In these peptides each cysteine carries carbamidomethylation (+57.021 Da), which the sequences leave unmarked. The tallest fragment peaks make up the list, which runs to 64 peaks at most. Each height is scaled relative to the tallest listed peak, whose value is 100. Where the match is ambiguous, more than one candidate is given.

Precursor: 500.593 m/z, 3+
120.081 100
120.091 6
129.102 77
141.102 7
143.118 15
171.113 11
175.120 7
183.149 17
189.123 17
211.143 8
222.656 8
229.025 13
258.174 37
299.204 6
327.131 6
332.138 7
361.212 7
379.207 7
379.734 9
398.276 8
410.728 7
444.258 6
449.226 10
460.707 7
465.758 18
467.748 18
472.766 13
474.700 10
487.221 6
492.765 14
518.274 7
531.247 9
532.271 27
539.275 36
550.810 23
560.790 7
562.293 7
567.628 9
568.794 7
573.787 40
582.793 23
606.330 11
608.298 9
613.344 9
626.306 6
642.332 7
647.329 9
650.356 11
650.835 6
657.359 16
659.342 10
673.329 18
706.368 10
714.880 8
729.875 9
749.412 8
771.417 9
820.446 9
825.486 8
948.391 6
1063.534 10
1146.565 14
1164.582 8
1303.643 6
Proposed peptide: KCLHPLANETFVA
Probability correct: 0.99
Modifications: only the fixed ones
Molecular formula: C67H106N18O19S
Explained intensity: 39%
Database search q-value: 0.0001
Source protein: Four and a half LIM domains protein 1 (FHL1, Q13642)
Organism: Homo sapiens
Precursor neutral mass: 1498.757 Da
Residues whose order the peaks leave open: K1-C2, L3-H4, P5-L6, V12-A13
Explained peaks:
120.081 100 F immonium
120.091 6 ?
129.102 77 ?
141.102 7 ?
143.118 15 ?
171.113 11 y2-H2O
175.120 7 ?
183.149 17 ?
189.123 17 y2
211.143 8 ?
222.656 8 ?
229.025 13 ?
258.174 37 ?
299.204 6 ?
327.131 6 ?
332.138 7 ?
361.212 7 ?
379.207 7 ?
379.734 9 ?
398.276 8 ?
410.728 7 b7²⁺
444.258 6 ?
449.226 10 ?
460.707 7 ?
465.758 18 ?
467.748 18 b8²⁺
472.766 13 ?
474.700 10 ?
487.221 6 ?
492.765 14 ?
518.274 7 ?
531.247 9 ?
532.271 27 b9²⁺
539.275 36 b4
550.810 23 ?
560.790 7 ?
562.293 7 ?
567.628 9 ?
568.794 7 ?
573.787 40 b10-H2O²⁺
582.793 23 b10²⁺
606.330 11 y11²⁺
608.298 9 ?
613.344 9 ?
626.306 6 ?
642.332 7 ?
647.329 9 b11-H2O²⁺
650.356 11 ?
650.835 6 ?
657.359 16 ?
659.342 10 ?
673.329 18 ?
706.368 10 ?
714.880 8 ?
729.875 9 ?
749.412 8 b6
771.417 9 ?
820.446 9 b7
825.486 8 ?
948.391 6 ?
1063.534 10 b9
1146.565 14 b10-H2O
1164.582 8 b10
1303.643 6 ?

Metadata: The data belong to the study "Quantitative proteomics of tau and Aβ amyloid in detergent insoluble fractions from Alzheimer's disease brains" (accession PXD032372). The specimen is from Homo sapiens. Conditions of this sample: material: frontal cortex; clinical group: Alzheimer's disease. Proteins were subjected to digestion with Lys-N. The measurements used Orbitrap Eclipse as the mass spectrometer and HCD for fragmentation.